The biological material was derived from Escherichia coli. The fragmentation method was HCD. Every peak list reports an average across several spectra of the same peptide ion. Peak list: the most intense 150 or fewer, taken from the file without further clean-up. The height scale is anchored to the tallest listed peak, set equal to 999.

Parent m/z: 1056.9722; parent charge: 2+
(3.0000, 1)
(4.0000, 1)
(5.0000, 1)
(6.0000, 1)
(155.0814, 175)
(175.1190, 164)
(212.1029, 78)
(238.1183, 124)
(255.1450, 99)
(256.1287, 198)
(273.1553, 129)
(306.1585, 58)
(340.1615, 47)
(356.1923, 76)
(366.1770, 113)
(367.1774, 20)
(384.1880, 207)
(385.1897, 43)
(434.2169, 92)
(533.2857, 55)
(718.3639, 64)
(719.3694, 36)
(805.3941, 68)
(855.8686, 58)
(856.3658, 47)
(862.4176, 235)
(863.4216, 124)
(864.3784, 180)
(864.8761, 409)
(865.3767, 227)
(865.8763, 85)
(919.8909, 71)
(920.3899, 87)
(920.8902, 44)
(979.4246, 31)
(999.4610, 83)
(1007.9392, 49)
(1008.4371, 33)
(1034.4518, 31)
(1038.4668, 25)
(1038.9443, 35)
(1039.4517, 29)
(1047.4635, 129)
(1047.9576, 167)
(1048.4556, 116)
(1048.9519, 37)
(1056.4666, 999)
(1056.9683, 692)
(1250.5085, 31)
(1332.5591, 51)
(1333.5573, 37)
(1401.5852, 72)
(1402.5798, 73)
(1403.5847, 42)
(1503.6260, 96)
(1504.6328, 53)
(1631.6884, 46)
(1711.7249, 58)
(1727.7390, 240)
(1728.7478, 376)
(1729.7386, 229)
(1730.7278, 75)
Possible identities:
1. PGTQPQTCPTCHGSGQVQMR - 99%
Intensity explained: 35%
Source protein: Chaperone protein DnaJ (dnaJ, P08622)
Residues: 154-173
Taxon: Escherichia coli
Order not fixed by the main ion series: P1-G2, P5-H12, G15-Q16
Marked peaks: 175.1190 -> y1; 306.1585 -> y2; 434.2169 -> y3; 533.2857 -> y4; 718.3639 -> y6; 805.3941 -> y7; 862.4176 -> y8; 155.0814 -> b2; 256.1287 -> b3; 384.1880 -> b4; 238.1183 -> b3-H2O; 366.1770 -> b4-H2O; 356.1923 -> a4; 1056.9683 -> precursor^2; 367.1774 -> b4-H2O+i; 385.1897 -> b4+i; 719.3694 -> y6+i; 863.4216 -> y8+i